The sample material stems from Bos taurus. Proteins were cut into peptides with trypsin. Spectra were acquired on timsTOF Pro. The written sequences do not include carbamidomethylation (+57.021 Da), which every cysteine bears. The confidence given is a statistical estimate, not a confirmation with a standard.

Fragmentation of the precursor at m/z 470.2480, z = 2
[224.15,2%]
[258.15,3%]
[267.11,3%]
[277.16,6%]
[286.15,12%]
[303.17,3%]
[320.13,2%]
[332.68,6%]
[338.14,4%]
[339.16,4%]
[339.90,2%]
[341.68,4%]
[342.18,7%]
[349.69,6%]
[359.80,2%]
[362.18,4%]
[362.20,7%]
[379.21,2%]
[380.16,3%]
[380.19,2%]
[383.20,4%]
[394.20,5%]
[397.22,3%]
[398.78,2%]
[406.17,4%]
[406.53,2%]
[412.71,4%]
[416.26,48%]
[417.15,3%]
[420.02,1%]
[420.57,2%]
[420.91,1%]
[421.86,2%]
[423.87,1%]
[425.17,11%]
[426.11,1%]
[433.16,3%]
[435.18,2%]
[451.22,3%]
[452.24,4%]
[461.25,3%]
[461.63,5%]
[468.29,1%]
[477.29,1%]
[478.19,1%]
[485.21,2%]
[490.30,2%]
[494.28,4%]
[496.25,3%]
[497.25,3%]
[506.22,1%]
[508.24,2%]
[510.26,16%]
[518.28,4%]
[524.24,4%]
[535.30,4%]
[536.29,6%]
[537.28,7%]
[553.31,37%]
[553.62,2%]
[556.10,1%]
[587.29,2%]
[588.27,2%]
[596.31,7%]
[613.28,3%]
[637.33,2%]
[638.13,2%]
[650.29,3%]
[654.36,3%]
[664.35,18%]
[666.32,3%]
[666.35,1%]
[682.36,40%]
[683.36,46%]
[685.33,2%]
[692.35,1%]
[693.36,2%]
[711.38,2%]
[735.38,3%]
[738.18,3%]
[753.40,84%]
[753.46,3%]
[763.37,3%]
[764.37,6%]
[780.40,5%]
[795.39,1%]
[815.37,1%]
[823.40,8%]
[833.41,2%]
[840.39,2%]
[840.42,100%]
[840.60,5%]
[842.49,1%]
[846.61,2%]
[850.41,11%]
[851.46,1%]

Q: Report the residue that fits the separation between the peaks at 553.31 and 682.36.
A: The gap equals 129.05 and corresponds to glutamate (E), which has a residue mass of 129.04.

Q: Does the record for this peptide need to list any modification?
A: None to report.

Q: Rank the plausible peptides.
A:
- VSAEHLQR (99%)

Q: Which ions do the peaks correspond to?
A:
mz,ion
303.17,y2
416.26,y3
553.31,y4
277.16,y4++
682.36,y5
341.68,y5++
753.40,y6
840.42,y7
258.15,b3
524.24,b5
637.33,b6
383.20,b7++
286.15,y2-NH3
535.30,y4-H2O
536.29,y4-NH3
664.35,y5-H2O
332.68,y5-H2O++
735.38,y6-H2O
823.40,y7-NH3
506.22,b5-H2O
461.25,precursor-H2O++
320.13,int AEH-H2O
338.14,int AEH
379.21,int HLQ
425.17,int SAEH
451.22,int AEHL
508.24,int EHLQ

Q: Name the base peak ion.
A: That's y7 at m/z 840.42, in other words the last 7 residues (SAEHLQR), charge 1+.